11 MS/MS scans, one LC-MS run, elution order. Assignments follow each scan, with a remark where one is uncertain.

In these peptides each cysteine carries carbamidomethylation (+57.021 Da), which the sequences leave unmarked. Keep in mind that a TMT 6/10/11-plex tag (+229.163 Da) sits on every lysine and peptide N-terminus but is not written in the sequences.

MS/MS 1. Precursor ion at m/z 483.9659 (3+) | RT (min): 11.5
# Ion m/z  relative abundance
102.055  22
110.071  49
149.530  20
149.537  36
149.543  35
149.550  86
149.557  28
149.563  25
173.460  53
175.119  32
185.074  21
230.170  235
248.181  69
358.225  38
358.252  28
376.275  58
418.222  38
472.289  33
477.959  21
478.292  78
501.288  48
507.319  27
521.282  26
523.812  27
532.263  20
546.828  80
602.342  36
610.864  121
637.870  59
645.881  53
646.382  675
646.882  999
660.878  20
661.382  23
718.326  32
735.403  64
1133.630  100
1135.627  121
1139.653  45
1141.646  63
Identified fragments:
| m/z | ion |
|---|---|
| 376.275 | y1 +K |
| 507.319 | y2 +M |
| 735.403 | y5 +GGN |
| 546.828 | y6 2+ +K |
| 358.225 | b1 +Q |
| 358.252 | b2 2+ +K |
| 472.289 | b5 2+ +GGN |
| 477.959 | precursor-H2O 3+ |
| 478.292 | precursor-NH3 3+ |
| 230.170 | cleaved tag |
Possible peptides:
1. QKGGNMK, tentative
Observed mass: 1448.876 Da

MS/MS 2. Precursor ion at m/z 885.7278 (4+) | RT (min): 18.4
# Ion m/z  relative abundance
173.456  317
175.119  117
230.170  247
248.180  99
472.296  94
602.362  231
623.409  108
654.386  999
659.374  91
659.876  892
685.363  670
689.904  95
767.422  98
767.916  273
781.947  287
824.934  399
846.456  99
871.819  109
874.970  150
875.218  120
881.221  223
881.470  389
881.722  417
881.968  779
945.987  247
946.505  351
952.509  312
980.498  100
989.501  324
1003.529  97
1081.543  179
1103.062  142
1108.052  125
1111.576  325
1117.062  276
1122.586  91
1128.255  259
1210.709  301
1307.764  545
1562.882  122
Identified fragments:
| m/z | ion |
|---|---|
| 175.119 | y1 +R |
| 685.363 | y6 |
| 1210.709 | y9 +PAK |
| 1307.764 | y10 +P |
| 654.386 | y10 2+ |
| 689.904 | y11 2+ +A |
| 1562.882 | y13 +PS |
| 781.947 | y13 2+ |
| 946.505 | y16 2+ +NQS |
| 1003.529 | y17 2+ +N |
| 472.296 | b2 +LE |
| 846.456 | b6 |
| 602.362 | b7 2+ +K |
| 659.876 | b8 2+ +N[+0.9840] |
| 767.422 | b10 2+ +TN |
| 881.470 | b12 2+ +NN |
| 980.498 | b14-NH3 2+ |
| 1108.052 | b17-NH3 2+ |
| 881.221 | precursor-NH3 4+ |
| 623.409 | int. PPAK |
| 230.170 | cleaved tag |
| 767.916 | b10 2+ M+1 |
| 881.968 | b12 2+ M+1 |
Possible peptides:
1. LEMTAAKN[+0.9840]TNNNQSPSAPPAKPPSTQR isolated at M+1, tentative
2. LEMTAAKNTN[+0.9840]NNQSPSAPPAKPPSTQR isolated at M+1, doubtful
From protein: A-kinase anchor protein 4 (AKAP4, Q5JQC9); Taxon: Homo sapiens; Observed mass: 3538.882 Da (M+1 peak)

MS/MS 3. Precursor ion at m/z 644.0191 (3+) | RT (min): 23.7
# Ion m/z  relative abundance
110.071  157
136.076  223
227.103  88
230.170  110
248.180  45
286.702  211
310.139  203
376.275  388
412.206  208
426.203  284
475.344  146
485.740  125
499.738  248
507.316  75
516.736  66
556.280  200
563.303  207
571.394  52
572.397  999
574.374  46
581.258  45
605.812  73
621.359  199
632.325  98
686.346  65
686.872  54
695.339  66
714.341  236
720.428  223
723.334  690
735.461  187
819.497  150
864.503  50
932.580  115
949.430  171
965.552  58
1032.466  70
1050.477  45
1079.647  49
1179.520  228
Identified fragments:
| m/z | ion |
|---|---|
| 376.275 | y1 +K |
| 507.316 | y2 +M |
| 621.359 | y3 +N |
| 720.428 | y4 +V |
| 819.497 | y5 +V |
| 932.580 | y6 +L |
| 1079.647 | y7 +F |
| 714.341 | b3 +EW[+31.9898]H |
| 426.203 | b4 2+ +H |
| 499.738 | b5 2+ +F |
| 556.280 | b6 2+ +L |
| 605.812 | b7 2+ +V |
| 686.346 | a3 |
| 110.071 | imm. H |
| 230.170 | cleaved tag |
Possible peptides:
1. EW[+31.9898]HHFLVVNMK, fairly confident
Modified residues: dioxidation on W2; Theoretical neutral mass: 1929.0337 Da; Precursor error: +0.9 ppm; Bond coverage: 8 of 10; From protein: Phosphatidylethanolamine-binding protein 1 (PEBP1, P30086); Taxon: Homo sapiens; Observed mass: 1929.035 Da

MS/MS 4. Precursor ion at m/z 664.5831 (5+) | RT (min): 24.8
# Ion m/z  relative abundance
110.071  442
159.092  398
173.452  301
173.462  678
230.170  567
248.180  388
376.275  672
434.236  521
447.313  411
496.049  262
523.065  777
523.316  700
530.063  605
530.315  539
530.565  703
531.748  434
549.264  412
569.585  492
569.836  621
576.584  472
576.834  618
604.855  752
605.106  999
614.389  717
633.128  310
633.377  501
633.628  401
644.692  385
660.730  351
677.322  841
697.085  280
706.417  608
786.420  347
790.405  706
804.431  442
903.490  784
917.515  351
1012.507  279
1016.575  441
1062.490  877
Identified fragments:
| m/z | ion |
|---|---|
| 434.236 | y4 |
| 549.264 | y5 +D |
| 677.322 | y6 +Q |
| 790.405 | y7 +I |
| 903.490 | y8 +L |
| 1016.575 | y9 +L |
| 614.389 | b7 2+ |
| 660.730 | b11 3+ |
| 706.417 | b12 3+ +H |
| 110.071 | imm. H |
| 159.092 | imm. W |
| 230.170 | cleaved tag |
Possible peptides:
1. AKELIVN[+0.9840]HEKEHWLLIQDASTR, leaning
Observed mass: 3317.879 Da

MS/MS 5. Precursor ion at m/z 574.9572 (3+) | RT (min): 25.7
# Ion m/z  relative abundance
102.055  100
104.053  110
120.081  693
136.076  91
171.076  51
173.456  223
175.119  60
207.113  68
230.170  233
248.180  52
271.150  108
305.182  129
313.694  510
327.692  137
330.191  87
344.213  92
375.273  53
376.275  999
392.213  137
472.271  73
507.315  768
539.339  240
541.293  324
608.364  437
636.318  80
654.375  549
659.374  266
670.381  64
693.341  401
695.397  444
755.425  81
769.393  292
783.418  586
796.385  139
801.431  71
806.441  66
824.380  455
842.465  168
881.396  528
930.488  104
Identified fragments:
| m/z | ion |
|---|---|
| 376.275 | y1 +K |
| 507.315 | y2 +M |
| 608.364 | y3 +T |
| 695.397 | y4 +S |
| 842.465 | y5 +F |
| 344.213 | b1 +N |
| 472.271 | b2 +Q |
| 881.396 | b5 +S[+79.9663]LE |
| 541.293 | b3-H3PO4 |
| 654.375 | b4-H3PO4 |
| 783.418 | b5-H3PO4 |
| 930.488 | b6-H3PO4 |
| 102.055 | imm. E |
| 104.053 | imm. M |
| 120.081 | imm. F |
| 230.170 | cleaved tag |
Possible peptides:
1. NQS[+79.9663]LEFSTMK, confident
Modified residues: phosphorylation on S3; Theoretical neutral mass: 1721.8465 Da; Precursor error: +1.9 ppm; Bond coverage: 7 of 9; From protein: A-kinase anchor protein 4 (AKAP4, Q5JQC9); Taxon: Homo sapiens; Observed mass: 1721.850 Da

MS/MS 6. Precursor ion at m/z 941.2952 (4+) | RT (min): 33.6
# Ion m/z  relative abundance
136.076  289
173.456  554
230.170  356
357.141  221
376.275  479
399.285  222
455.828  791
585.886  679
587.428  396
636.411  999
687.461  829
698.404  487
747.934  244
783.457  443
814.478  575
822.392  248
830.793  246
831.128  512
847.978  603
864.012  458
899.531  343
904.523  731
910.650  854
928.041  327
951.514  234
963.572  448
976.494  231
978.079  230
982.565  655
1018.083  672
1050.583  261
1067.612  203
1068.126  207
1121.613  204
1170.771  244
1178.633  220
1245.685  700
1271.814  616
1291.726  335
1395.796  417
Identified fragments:
| m/z | ion |
|---|---|
| 376.275 | y1 +K |
| 1395.796 | y9 |
| 698.404 | y9 2+ |
| 747.934 | y10 2+ +V |
| 783.457 | y11 2+ +A |
| 847.978 | y12 2+ +E |
| 904.523 | y13 2+ +I |
| 982.565 | y15 2+ +GV |
| 1018.083 | y16 2+ +A |
| 1067.612 | y17 2+ +V |
| 1245.685 | y21 2+ |
| 830.793 | y21 3+ |
| 587.428 | b1 +K |
| 399.285 | b3 2+ +PL |
| 910.650 | b4 +L |
| 455.828 | b4 2+ |
| 1170.771 | b6 +PY |
| 585.886 | b6 2+ |
| 1271.814 | b7 +T |
| 636.411 | b7 2+ |
| 814.478 | b11 2+ |
| 864.012 | b12 2+ +V |
| 899.531 | b13 2+ +A |
| 928.041 | b14 2+ +G |
| 357.141 | int. PGSD |
| 136.076 | imm. Y |
| 230.170 | cleaved tag |
| 831.128 | y21 3+ M+1 |
Possible peptides:
1. KPLLPYTPGSDVAGVIEAVGDNASAFKK isolated at M+1, confident
Modified residues: only the fixed ones; Theoretical neutral mass: 3760.1586 Da; Bond coverage: 15 of 27; From protein: Quinone oxidoreductase (CRYZ, Q08257); Taxon: Homo sapiens; Observed mass: 3761.152 Da (M+1 peak)

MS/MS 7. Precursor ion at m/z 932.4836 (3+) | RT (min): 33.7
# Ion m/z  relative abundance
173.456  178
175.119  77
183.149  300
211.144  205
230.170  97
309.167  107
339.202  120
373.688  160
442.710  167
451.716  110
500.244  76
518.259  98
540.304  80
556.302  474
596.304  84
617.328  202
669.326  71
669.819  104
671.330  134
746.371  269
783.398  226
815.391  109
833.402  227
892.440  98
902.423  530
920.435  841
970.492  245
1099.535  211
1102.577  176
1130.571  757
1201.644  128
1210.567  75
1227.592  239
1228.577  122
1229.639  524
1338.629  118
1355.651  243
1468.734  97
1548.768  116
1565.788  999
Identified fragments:
| m/z | ion |
|---|---|
| 175.119 | y1 +R |
| 556.302 | y4 +HML |
| 671.330 | y5 +D |
| 970.492 | y7 +WL |
| 1099.535 | y8 +E |
| 1227.592 | y9 +Q |
| 1355.651 | y10 +Q |
| 1468.734 | y11 +I |
| 1565.788 | y12 +P |
| 783.398 | y12 2+ |
| 518.259 | b2 +QC |
| 617.328 | b3 +V |
| 746.371 | b4 +E |
| 833.402 | b5 +S |
| 920.435 | b6 +S |
| 1130.571 | b8 +PL |
| 1229.639 | b9 +V |
| 1210.567 | y9-NH3 |
| 1338.629 | y10-NH3 |
| 669.326 | y10-H2O 2+ |
| 669.819 | y10-NH3 2+ |
| 1548.768 | y12-NH3 |
| 500.244 | b2-H2O |
| 815.391 | b5-H2O |
| 902.423 | b6-H2O |
| 892.440 | a6 |
| 1102.577 | a8 |
| 1201.644 | a9 |
| 183.149 | int. PL-CO |
| 211.144 | int. PL |
| 339.202 | int. PIQ |
| 596.304 | int. PIQQE |
| 230.170 | cleaved tag |
Possible peptides:
1. QCVESSPLVPIQQEWLDHMLR isolated at M+1, confident
Modified residues: only the fixed ones; Theoretical neutral mass: 2793.4145 Da; Bond coverage: 15 of 20; From protein: Dynein axonemal heavy chain 12 (DNAH12, Q6ZR08); Taxon: Homo sapiens; Observed mass: 2794.429 Da (M+1 peak)

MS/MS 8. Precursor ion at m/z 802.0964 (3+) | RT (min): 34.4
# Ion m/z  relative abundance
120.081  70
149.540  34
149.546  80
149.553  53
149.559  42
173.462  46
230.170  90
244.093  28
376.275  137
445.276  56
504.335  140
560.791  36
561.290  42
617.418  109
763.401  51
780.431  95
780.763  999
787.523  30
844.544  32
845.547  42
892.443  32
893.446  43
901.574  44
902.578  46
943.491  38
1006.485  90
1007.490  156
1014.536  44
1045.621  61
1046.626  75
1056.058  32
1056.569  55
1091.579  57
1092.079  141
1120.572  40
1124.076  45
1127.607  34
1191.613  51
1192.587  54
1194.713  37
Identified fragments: no ion series assigned
Possible peptides: unknown
Observed mass: 2403.267 Da

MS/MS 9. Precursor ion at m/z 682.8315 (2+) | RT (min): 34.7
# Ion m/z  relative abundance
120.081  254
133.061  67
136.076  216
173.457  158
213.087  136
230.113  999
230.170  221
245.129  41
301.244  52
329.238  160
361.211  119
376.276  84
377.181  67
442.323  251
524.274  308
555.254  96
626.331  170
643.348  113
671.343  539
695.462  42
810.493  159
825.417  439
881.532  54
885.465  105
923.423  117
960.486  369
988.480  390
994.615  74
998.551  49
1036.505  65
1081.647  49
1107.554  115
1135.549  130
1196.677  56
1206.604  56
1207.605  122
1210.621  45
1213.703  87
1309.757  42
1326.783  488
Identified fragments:
| m/z | ion |
|---|---|
| 133.061 | y1 +N |
| 230.113 | y2 +P |
| 377.181 | y3 +F |
| 361.211 | b1 +M |
| 524.274 | b2 +Y |
| 671.343 | b3 +F |
| 825.417 | b5 +PG |
| 988.480 | b6 +Y |
| 1135.549 | b7 +F |
| 213.087 | y2-NH3 |
| 643.348 | a3 |
| 960.486 | a6 |
| 1107.554 | a7 |
| 245.129 | int. FP |
| 120.081 | imm. F |
| 136.076 | imm. Y |
| 230.170 | cleaved tag |
Possible peptides:
1. MYFPGYFPN, confident
Modified residues: only the fixed ones; Theoretical neutral mass: 1363.6474 Da; Precursor error: +0.8 ppm; Bond coverage: 7 of 8; From protein: Izumo sperm-egg fusion protein 4 (IZUMO4, Q1ZYL8); Taxon: Homo sapiens; Observed mass: 1363.648 Da; Termini: one end was not made by the enzyme

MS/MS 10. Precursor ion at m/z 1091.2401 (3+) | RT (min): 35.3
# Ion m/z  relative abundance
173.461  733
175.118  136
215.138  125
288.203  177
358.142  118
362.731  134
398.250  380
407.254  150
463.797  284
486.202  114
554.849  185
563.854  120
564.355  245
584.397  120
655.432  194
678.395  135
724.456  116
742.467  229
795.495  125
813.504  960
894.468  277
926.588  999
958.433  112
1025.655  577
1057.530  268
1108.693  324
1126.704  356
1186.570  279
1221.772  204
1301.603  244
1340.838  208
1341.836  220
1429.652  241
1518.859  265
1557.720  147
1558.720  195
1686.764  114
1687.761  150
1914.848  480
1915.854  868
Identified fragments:
| m/z | ion |
|---|---|
| 175.118 | y1 +R |
| 288.203 | y2 +L |
| 564.355 | y4 +YI |
| 678.395 | y5 +N |
| 894.468 | y7 +SE |
| 1057.530 | y8 +Y |
| 1186.570 | y9 +E |
| 1301.603 | y10 +D |
| 1429.652 | y11 +Q |
| 1557.720 | y12 +Q |
| 1686.764 | y13 +E |
| 584.397 | b3 +LQL |
| 655.432 | b4 +A |
| 742.467 | b5 +S |
| 813.504 | b6 +A |
| 926.588 | b7 +I |
| 1025.655 | b8 +V |
| 1126.704 | b9 +T |
| 1340.838 | b11 +LT |
| 724.456 | b5-H2O |
| 795.495 | b6-H2O |
| 1108.693 | b9-H2O |
| 1221.772 | b10-H2O |
| 215.138 | int. TL |
| 1341.836 | b11 M+1 |
| 1558.720 | y12 M+1 |
| 1687.761 | y13 M+1 |
Possible peptides:
1. LQLASAIVTLTPM[+15.9949]EQQDEYSENYILR isolated at M+1, fairly confident
Modified residues: oxidation on M13; Theoretical neutral mass: 3269.6692 Da; Bond coverage: 19 of 25; From protein: Nuclear pore membrane glycoprotein 210-like (NUP210L, Q5VU65); Taxon: Homo sapiens; Observed mass: 3270.698 Da (M+1 peak)

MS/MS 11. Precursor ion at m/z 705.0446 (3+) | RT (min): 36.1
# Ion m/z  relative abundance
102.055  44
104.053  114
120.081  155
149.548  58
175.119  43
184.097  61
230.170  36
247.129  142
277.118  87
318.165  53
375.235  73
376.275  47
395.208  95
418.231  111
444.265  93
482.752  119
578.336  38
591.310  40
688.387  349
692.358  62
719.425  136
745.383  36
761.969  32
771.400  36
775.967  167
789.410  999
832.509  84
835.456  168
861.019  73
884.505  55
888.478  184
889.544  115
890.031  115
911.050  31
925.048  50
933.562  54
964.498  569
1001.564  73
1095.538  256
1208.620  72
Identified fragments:
| m/z | ion |
|---|---|
| 175.119 | y1 +R |
| 375.235 | y3 +TV |
| 591.310 | y5 +TD |
| 692.358 | y6 +T |
| 789.410 | y7 +P |
| 395.208 | y7 2+ |
| 888.478 | y8 +V |
| 1001.564 | y9 +L |
| 444.265 | b2 +DV |
| 688.387 | b4 +PF |
| 835.456 | b5 +F |
| 964.498 | b6 +E |
| 771.400 | y7-H2O |
| 277.118 | int. FE |
| 102.055 | imm. E |
| 104.053 | imm. M |
| 120.081 | imm. F |
| 230.170 | cleaved tag |
Possible peptides:
1. DVPFFEM[+15.9949]LVPTTDTVR isolated at M+1, fairly confident
Modified residues: oxidation on M7; Theoretical neutral mass: 2111.0812 Da; Bond coverage: 11 of 15; From protein: Dynein axonemal heavy chain 6 (DNAH6, Q9C0G6); Taxon: Homo sapiens; Observed mass: 2112.112 Da (M+1 peak)

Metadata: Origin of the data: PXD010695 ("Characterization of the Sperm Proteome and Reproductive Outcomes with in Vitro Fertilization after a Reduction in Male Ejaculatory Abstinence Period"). The sample was sourced from Homo sapiens. Conditions of this sample: material: sperm from semen; clinical group: normal. The enzyme used for digestion was trypsin. Acquisition details: instrument Orbitrap Fusion, fragmentation HCD.